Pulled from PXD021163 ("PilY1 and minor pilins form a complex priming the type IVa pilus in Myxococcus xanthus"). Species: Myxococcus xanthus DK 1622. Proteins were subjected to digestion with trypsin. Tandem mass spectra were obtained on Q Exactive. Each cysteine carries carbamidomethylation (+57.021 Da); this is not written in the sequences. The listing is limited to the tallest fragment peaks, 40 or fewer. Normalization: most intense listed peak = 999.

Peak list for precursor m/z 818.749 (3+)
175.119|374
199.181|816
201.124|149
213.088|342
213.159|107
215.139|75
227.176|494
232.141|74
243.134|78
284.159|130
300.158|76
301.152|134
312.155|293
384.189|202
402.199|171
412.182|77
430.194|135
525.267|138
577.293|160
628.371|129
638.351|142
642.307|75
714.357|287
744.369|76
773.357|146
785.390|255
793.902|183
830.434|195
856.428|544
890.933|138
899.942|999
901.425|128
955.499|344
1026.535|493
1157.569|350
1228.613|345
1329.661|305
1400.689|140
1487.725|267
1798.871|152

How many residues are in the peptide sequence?
25 residues.

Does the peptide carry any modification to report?
No modification to report.

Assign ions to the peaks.
175.119,y1
199.181,a2
201.124,int(VT)
213.088,int(PD)
215.139,int(LE-CO)
227.176,b2
243.134,int(LE)
300.158,int(LEG)
301.152,int(GSGV)
312.155,int(VPD)
577.293,y5
638.351,b7-H2O
714.357,y6
744.369,y15++
785.390,y7
793.902,y16++
856.428,y8
890.933,y18-H2O++
899.942,y18++
955.499,y9
1026.535,y10
1157.569,y11
1228.613,y12
1329.661,y13
1400.689,y14
1487.725,y15
1798.871,y18

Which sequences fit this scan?
LLEGSGVPDVSATAMAVAAHSVTDR
Match confidence: 99%

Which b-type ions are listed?
b2.

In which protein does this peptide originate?
Tetratricopeptide repeat protein (MXAN_0021, Q1DGB9), residues 370 to 394.

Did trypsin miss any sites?
The peptide contains none.

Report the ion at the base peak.
The ion at m/z 899.942 is y18++, corresponding to the last 18 residues (PDVSATAMAVAAHSVTDR), charge 2+.